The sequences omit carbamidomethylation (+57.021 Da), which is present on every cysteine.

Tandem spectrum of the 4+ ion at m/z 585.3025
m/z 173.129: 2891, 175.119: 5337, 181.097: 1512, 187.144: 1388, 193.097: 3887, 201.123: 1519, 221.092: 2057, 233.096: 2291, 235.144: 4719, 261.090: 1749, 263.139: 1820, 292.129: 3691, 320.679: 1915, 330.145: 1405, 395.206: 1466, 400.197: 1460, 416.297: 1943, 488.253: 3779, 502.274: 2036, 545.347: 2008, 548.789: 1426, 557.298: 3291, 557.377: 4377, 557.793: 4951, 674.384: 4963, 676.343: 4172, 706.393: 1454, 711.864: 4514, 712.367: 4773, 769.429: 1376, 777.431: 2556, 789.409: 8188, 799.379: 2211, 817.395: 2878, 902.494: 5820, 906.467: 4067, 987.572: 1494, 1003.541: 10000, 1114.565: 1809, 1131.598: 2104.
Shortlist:
1. MEKVPMTVAGYQTLDEELKR	99%
Modified residues: none
Monoisotopic mass: 2337.1709 Da
Bond coverage: 12 of 19
Protein: Transcription elongation factor GreA (greA, B8H1V7)
Location: 1-20
Organism: Caulobacter vibrioides
Observed mass: 2337.181 Da
Peak labels:
m/z 173.129: 2891 "internal TV-CO", 175.119: 5337 "y1", 181.097: 1512 "?", 187.144: 1388 "?", 193.097: 3887 "internal GY-CO", 201.123: 1519 "internal TV", 221.092: 2057 "internal GY", 233.096: 2291 "a2", 235.144: 4719 "?", 261.090: 1749 "b2", 263.139: 1820 "?", 292.129: 3691 "internal YQ", 320.679: 1915 "?", 330.145: 1405 "internal PMT", 395.206: 1466 "y6²⁺", 400.197: 1460 "b7-H2O²⁺", 416.297: 1943 "y3", 488.253: 3779 "b4", 502.274: 2036 "y8²⁺", 545.347: 2008 "?", 548.789: 1426 "?", 557.298: 3291 "y9-H2O²⁺", 557.377: 4377 "?", 557.793: 4951 "y9-NH3²⁺", 674.384: 4963 "y5", 676.343: 4172 "y11²⁺", 706.393: 1454 "?", 711.864: 4514 "y12²⁺", 712.367: 4773 "y12²⁺+i", 769.429: 1376 "?", 777.431: 2556 "?", 789.409: 8188 "y6", 799.379: 2211 "b7-H2O", 817.395: 2878 "b7", 902.494: 5820 "y7", 906.467: 4067 "?", 987.572: 1494 "?", 1003.541: 10000 "y8", 1114.565: 1809 "y9-NH3", 1131.598: 2104 "y9".

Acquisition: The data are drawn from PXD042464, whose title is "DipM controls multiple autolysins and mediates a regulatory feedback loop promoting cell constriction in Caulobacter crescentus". The sample originates from Caulobacter vibrioides. Conditions of this sample: strain: NA1000 derivative; material: cells; extract: anti-FLAG co-immunoprecipitation after formaldehyde crosslinking. Digest: trypsin. Mass spectrometer Q Exactive Plus, fragmentation HCD.